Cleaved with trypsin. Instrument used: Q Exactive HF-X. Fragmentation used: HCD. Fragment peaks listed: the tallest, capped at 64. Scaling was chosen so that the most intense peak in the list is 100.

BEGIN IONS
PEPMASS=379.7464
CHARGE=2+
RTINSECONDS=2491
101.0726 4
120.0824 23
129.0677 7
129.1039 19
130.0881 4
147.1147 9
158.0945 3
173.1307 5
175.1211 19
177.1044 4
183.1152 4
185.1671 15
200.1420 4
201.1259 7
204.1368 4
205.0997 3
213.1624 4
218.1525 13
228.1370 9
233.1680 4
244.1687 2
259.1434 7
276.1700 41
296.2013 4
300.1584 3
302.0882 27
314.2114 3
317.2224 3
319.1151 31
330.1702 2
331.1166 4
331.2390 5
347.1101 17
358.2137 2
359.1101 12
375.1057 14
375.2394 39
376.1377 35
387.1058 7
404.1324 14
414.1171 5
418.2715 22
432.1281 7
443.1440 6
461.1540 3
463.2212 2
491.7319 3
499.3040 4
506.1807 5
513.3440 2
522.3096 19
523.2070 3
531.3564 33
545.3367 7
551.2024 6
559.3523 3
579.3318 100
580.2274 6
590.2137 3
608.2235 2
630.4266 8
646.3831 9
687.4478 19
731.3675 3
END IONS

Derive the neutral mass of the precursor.
The value is 757.478 Da, the product of (m/z − 1.00728) and 2.

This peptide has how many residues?
8 residues in total.

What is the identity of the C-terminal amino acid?
K, that is, lysine.

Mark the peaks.
y1 +K 147.11 | y2 +A 218.15 | y3 +L 331.24 | y4 +S 418.27 | y5 +L 531.36 | y6 +V 630.43 | y7 +G 687.45 | b2 +AG 129.07 | b3 +V 228.14 | y1-H2O 129.10 | y1-NH3 130.09 | y2-NH3 201.13 | y3-NH3 314.21 | y5-H2O 513.34 | a2 101.07 | a3 200.14

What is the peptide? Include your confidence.
1. AGVLSLAK, probability 99%